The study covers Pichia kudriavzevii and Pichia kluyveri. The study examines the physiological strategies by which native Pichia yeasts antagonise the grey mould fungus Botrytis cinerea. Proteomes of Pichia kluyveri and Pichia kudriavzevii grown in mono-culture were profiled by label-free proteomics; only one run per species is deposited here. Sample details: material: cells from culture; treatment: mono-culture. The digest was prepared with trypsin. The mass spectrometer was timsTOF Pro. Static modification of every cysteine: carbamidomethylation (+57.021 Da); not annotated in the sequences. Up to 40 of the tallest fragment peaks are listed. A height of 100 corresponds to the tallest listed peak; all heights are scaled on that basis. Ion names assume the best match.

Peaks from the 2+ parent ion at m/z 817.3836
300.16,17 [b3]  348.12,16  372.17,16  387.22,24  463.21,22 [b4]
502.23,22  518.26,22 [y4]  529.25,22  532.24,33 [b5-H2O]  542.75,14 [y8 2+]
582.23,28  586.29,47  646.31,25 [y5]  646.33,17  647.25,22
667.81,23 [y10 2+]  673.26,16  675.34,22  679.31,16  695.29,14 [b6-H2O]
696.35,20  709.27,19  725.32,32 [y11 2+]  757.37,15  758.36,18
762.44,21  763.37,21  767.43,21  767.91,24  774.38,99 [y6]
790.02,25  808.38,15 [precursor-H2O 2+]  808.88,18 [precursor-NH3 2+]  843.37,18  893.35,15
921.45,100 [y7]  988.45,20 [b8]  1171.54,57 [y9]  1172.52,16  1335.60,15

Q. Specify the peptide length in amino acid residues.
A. Number of residues: 13.

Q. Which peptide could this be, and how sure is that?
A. LADYSYFQQEDVR (0.99)